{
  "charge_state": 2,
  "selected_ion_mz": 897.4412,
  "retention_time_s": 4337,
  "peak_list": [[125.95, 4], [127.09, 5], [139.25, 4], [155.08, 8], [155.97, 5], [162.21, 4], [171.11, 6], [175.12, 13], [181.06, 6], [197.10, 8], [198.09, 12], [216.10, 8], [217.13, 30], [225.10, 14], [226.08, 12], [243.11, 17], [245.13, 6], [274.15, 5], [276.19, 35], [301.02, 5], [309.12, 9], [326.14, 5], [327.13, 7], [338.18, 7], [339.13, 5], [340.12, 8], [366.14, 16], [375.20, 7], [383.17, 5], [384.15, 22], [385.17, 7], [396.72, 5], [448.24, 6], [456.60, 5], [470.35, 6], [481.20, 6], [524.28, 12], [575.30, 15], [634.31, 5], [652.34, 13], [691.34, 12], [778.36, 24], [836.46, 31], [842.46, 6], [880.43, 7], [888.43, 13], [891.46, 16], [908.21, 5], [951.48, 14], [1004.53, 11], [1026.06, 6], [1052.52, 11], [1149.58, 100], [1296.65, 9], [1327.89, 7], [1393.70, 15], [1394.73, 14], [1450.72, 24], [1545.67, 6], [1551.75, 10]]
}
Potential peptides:
- QNTGPFPTDAIQSVYR (confidence 0.99)
Formula: C79H120N22O26 | Error: -3.7 ppm | Matched intensity: 59% | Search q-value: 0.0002 | From protein: Bifunctional chorismate mutase/prephenate dehydratase (pheA, A0A0K2G777) | Location: 62-77 | Organism: Nitrospira moscoviensis | Neutral mass: 1792.868 Da | Residues the ladder does not order: Q1-N2, P7-T8, A10-I11, S13-V14
Fragment ions: GP-CO internal at 127.09, GP internal at 155.08, y1 at 175.12, NT-H2O internal at 198.09, NT internal at 216.10, PF-CO internal at 217.13, b2-H2O at 225.10, b2-NH3 at 226.08, b2 at 243.11, PF internal at 245.13, b3-H2O at 326.14, b3-NH3 at 327.13, y2 at 338.18, b4-H2O at 383.17, b4-NH3 at 384.15, b5-NH3 at 481.20, y4 at 524.28, y10 2+ at 575.30, y5 at 652.34, y7 at 836.46, precursor-H2O 2+ at 888.43, y8 at 951.48, y10 at 1149.58, y11 at 1296.65, y12 at 1393.70, y13 at 1450.72

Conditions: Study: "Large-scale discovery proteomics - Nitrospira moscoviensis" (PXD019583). This sample is of Nitrospira moscoviensis origin. The sample: run type: fraction series; strain: M-1; genome: NZ_CP011801.1; material: cells; medium: NOB mineral salts medium with nitrite; setting: membrane bioreactor, steady state; extract: soluble protein fraction, high pH reversed-phase fractionated; fraction: high pH fraction 5. The enzyme used for digestion was trypsin. Instrument of acquisition: Q Exactive.